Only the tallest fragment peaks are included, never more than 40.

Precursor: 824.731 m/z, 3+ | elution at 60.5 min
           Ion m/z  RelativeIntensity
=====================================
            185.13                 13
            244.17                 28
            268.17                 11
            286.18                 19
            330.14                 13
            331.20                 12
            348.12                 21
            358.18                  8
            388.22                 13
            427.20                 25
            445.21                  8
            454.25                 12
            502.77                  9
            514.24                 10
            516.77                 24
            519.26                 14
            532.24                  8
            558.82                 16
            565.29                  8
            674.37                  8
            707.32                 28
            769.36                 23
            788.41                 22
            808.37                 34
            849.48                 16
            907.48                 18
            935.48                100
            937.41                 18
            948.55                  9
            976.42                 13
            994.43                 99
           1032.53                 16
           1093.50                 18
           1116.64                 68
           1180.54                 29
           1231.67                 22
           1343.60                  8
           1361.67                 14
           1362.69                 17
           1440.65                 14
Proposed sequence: FLLHYNFPPYSVGETGMMGSPK
Match probability: 0.99
Molecular formula: C115H166N26O31S2
Theoretical neutral mass: 2471.1654 Da
Share of listed intensity explained: 67%
Bond coverage: 15 of 21
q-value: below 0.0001
Protein: Polyribonucleotide nucleotidyltransferase (pnp, Q7MYZ0)
Protein positions: 376-397
Order not fixed by the main ion series: F1-Y5, G16-M17, P21-K22
Ions assigned: 244.17 y2 | 331.20 y3 | 388.22 y4 | 519.26 y5 | 707.32 y7 | 808.37 y8 | 937.41 y9 | 994.43 y10 | 1093.50 y11 | 1180.54 y12 | 1343.60 y13 | 1440.65 y14 | 769.36 y15++ | 674.37 b5 | 788.41 b6 | 935.48 b7 | 1032.53 b8 | 516.77 b8++ | 976.42 y10-H2O | 1361.67 b11-H2O | 907.48 a7 | 358.18 PPY internal | 445.21 PPYS internal | 1362.69 b11-H2O 13C

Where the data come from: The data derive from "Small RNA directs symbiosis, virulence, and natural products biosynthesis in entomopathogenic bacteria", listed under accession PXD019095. Source organism: Photorhabdus laumondii. Digest: trypsin. MS/MS acquired on Q Exactive.